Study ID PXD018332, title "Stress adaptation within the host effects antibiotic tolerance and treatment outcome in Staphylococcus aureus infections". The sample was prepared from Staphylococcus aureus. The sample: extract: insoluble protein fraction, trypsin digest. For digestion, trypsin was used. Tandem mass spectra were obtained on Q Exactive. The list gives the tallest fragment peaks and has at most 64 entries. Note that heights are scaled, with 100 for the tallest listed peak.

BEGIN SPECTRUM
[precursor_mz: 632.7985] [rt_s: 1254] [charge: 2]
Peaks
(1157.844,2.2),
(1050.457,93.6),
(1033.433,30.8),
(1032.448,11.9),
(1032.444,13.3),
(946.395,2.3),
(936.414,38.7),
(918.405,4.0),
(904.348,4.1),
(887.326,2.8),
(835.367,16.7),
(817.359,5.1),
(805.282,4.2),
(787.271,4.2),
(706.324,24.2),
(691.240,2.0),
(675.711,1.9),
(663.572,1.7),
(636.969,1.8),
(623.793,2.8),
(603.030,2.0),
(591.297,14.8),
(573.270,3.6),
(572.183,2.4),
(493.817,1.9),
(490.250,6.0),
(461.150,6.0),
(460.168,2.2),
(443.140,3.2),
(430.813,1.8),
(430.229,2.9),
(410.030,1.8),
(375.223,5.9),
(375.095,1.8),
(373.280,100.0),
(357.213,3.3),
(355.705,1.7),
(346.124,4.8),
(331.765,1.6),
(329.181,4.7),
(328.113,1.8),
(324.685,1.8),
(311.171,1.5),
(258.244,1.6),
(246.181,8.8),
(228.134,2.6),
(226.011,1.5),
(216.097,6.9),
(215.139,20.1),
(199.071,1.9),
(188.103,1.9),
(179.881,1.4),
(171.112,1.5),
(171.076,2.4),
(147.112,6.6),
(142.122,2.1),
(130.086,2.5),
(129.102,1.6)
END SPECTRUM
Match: TLNTEDTDEVK (very strong, 99%)
Modified residues: none
Elemental formula: C51H85N13O24
Intensity explained: 66%
Species: Staphylococcus aureus
Neutral mass: 1263.582 Da
Annotated peaks: 129.102 [y1-H2O+], 130.086 [y1-NH3+], 147.112 [y1+], 188.103 [internal-NT-CO], 215.139 [b2+], 216.097 [internal-NT], 228.134 [internal-LN], 246.181 [y2+], 311.171 [b3-H2O+], 328.113 [internal-TED-H2O], 329.181 [b3+], 346.124 [internal-TED], 357.213 [y3-H2O+], 375.223 [y3+], 430.229 [b4+], 460.168 [internal-NTED], 461.150 [internal-EDTD], 490.250 [y4+], 573.270 [y10-H2O++], 591.297 [y5+], 623.793 [prec-H2O++], 706.324 [y6+], 817.359 [y7-H2O+], 835.367 [y7+], 918.405 [y8-H2O+], 936.414 [y8+], 1032.448 [y9-H2O+], 1033.433 [y9-NH3+], 1050.457 [y9+]